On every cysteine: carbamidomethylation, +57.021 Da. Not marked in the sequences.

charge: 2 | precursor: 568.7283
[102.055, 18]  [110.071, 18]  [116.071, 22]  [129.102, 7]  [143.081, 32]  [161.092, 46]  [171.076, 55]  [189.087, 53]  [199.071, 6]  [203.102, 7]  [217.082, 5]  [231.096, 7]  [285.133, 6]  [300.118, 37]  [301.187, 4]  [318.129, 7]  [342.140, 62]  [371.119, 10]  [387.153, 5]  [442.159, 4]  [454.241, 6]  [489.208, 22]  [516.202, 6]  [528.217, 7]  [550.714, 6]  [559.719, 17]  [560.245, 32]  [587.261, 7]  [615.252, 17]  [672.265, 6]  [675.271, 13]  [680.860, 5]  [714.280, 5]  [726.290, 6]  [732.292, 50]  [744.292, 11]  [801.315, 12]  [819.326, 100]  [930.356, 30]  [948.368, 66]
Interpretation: STESGDAFHGE
Est. probability: 99%
Mods: none | Theoretical neutral mass: 1135.4418 Da | Bond coverage: 7 of 10 | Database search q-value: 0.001 | Stretches of unproven order: S1-T2, H9-E11
What each peak is:
[102.055, 18][Imm-E]  [110.071, 18][Imm-H]  [116.071, 22][unknown]  [129.102, 7][unknown]  [143.081, 32][unknown]  [161.092, 46][a(2)]  [171.076, 55][b(2)-H2O]  [189.087, 53][b(2)]  [199.071, 6][int ES-H2O]  [203.102, 7][int TE-CO]  [217.082, 5][int ES]  [231.096, 7][int TE]  [285.133, 6][int FH]  [300.118, 37][b(3)-H2O]  [301.187, 4][unknown]  [318.129, 7][b(3)]  [342.140, 62][y(3)]  [371.119, 10][unknown]  [387.153, 5][b(4)-H2O]  [442.159, 4][unknown]  [454.241, 6][unknown]  [489.208, 22][y(4)]  [516.202, 6][y(10)-H2O++]  [528.217, 7][unknown]  [550.714, 6][unknown]  [559.719, 17][precursor-H2O++]  [560.245, 32][y(5)]  [587.261, 7][unknown]  [615.252, 17][unknown]  [672.265, 6][unknown]  [675.271, 13][y(6)]  [680.860, 5][unknown]  [714.280, 5][y(7)-H2O]  [726.290, 6][unknown]  [732.292, 50][y(7)]  [744.292, 11][unknown]  [801.315, 12][y(8)-H2O]  [819.326, 100][y(8)]  [930.356, 30][y(9)-H2O]  [948.368, 66][y(9)]

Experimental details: Recorded for this sample: run type: standard; material: synthetic tryptic peptide pool. Mass spectrometer Orbitrap Fusion ETD, fragmentation HCD. Source: synthetic peptides.